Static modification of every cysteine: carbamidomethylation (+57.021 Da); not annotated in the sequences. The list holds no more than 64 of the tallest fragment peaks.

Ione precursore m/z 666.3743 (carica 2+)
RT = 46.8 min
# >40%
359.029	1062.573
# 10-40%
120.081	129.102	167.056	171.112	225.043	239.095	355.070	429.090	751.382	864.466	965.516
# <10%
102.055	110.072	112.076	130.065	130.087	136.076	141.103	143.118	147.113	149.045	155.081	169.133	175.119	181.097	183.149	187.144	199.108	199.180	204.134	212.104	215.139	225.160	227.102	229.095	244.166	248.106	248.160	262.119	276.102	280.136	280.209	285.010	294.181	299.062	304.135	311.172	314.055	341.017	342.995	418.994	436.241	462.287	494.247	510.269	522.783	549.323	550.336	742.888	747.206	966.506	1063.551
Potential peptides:
1) LGVPTISDSTITK	confident, 99%
Mods: none
Chemical formula: C58H102N14O21
Calculated mass: 1330.7344 Da
Precursor error: -0.3 ppm
Share of listed intensity explained: 33%
Bonds covered: 9 of 12
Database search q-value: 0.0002
Source protein: SUMO ligase (MMS21, A0A1D8PKF6)
Identified fragments: {"y1": 147.113, "y2": 248.160, "y4": 462.287, "y5": 549.323, "y7": 751.382, "y8": 864.466, "y9": 965.516, "y10": 1062.573, "b2": 171.112, "y1-H2O": 129.102, "y1-NH3": 130.087, "y10-H2O(2+)": 522.783, "a2": 143.118}

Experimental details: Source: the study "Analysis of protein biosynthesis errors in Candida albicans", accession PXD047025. Organism: Candida albicans. Conditions of this sample: strain: T0; genotype: wild type; material: cells; medium: YPD; time: exponential phase (OD 1.0-1.5). The proteins underwent trypsin digestion. MS used: Q Exactive.